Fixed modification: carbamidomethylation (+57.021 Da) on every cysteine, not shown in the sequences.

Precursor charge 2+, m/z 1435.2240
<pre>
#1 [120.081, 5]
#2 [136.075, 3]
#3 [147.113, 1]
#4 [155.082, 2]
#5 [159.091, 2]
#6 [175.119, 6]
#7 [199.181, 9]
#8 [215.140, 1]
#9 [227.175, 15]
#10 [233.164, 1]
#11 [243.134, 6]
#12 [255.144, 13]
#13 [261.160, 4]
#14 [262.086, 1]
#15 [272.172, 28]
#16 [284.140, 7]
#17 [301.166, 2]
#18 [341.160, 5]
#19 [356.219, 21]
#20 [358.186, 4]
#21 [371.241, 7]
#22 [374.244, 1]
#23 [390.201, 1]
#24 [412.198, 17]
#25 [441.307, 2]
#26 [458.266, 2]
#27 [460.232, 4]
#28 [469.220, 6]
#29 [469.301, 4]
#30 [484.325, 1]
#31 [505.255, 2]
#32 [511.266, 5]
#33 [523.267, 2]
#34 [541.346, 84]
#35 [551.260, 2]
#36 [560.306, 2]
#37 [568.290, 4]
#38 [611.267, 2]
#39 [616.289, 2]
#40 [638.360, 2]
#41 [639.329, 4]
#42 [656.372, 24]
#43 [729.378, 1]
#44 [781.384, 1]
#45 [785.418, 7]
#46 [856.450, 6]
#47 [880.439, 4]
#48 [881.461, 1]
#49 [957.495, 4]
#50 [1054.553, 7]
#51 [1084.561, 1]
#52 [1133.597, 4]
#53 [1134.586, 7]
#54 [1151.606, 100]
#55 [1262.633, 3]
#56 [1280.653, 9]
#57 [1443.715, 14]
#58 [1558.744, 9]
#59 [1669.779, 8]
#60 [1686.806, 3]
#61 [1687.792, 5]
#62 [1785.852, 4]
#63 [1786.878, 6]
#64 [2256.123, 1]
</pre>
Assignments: 120.081 imm. F, 136.075 imm. Y, 155.082 GP internal, 159.091 imm. W, 175.119 y1, 199.181 a2, 215.140 LE-CO internal, 227.175 b2, 233.164 IF-CO internal, 243.134 LE internal, 255.144 y2-NH3, 261.160 IF internal, 272.172 y2, 284.140 PW internal, 341.160 GPW internal, 356.219 b3, 371.241 y3, 390.201 EIF internal, 412.198 PWQ internal, 441.307 a4, 469.220 GPWQ internal, 469.301 b4, 484.325 y4, 511.266 PWQV internal, 541.346 y5, 611.267 PPTAEN(deam) internal, 639.329 PWQVQ internal, 656.372 y6, 785.418 y7, 856.450 y8, 957.495 y9, 1054.553 y10, 1133.597 y11-H2O, 1134.586 y11-NH3, 1151.606 y11, 1262.633 y12-H2O, 1280.653 y12, 1443.715 y13, 1558.744 y14, 1669.779 y15-NH3, 1686.806 y15, 1785.852 y16
Proposed peptide: LLEIFGPWQVQDYEPPTAEN(deam)GIVPR (prob. 99%)
Modified residues: deamidation on N20 | Backbone bonds with an ion: 19 of 24 | Precursor neutral mass: 2868.433 Da | Residues the ladder does not order: F5-Q9

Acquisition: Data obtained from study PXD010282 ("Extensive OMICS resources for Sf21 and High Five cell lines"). Species listed for the study: Spodoptera frugiperda and Trichoplusia ni. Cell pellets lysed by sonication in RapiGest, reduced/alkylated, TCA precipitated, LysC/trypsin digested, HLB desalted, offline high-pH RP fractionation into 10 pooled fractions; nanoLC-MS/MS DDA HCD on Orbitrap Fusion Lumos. Sample conditions: strain: Sf21; material: cells; extract: tryptic peptides, high pH reversed-phase prefractionated; method: MaxQuant Andromeda peak list, HCD FTMS. Digestion protease: trypsin. Where isotope peaks gave a fragment's charge, it was converted to its singly charged m/z.